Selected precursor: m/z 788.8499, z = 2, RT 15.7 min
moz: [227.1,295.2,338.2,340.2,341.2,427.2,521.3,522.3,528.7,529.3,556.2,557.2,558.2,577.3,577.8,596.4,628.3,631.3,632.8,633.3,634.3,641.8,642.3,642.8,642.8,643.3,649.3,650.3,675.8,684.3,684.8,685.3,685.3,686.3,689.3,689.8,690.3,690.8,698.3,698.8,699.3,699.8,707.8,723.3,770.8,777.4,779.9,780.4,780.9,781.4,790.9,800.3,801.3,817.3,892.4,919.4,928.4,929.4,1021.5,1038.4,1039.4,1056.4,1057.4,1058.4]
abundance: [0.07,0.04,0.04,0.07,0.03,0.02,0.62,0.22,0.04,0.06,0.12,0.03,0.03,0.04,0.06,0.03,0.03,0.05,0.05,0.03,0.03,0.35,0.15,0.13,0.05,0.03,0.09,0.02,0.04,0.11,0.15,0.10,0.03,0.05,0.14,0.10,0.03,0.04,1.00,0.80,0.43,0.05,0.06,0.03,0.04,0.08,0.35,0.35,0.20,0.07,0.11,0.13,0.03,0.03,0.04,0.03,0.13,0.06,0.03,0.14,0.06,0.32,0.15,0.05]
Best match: HGTMEEDKQPEIY, probability 0.99
Formula: C67H101N17O25S
Share of listed intensity explained: 47%
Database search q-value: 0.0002
Protein match: Interphotoreceptor matrix proteoglycan 1 (IMPG1, Q17R60)
Protein positions: 337-349
Organism: Homo sapiens
Observed mass: 1575.685 Da
Annotated peaks:
y2: 295.2
y4: 521.3
y5: 649.3
y6: 777.4
y7: 892.4
y8: 1021.5
b4: 427.2
b5: 556.2
b6: 685.3
b7: 800.3
b8: 928.4
b9: 1056.4
b12²⁺: 698.3
y5-H2O: 631.3
b9-H2O: 1038.4
parent-H2O²⁺: 779.9
y4 M+1: 522.3
b5 M+1: 557.2
y5 M+1: 650.3
b7 M+1: 801.3
b8 M+1: 929.4
b9 M+1: 1057.4

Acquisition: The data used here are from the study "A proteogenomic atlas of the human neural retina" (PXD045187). Taxon: Homo sapiens. Sample conditions: material: neural retina; clinical group: healthy (no visual impairment). Proteins were subjected to digestion with chymotrypsin. The spectra were recorded on timsTOF Pro 2. Fragment masses are of low resolution, good to about 0.5 m/z.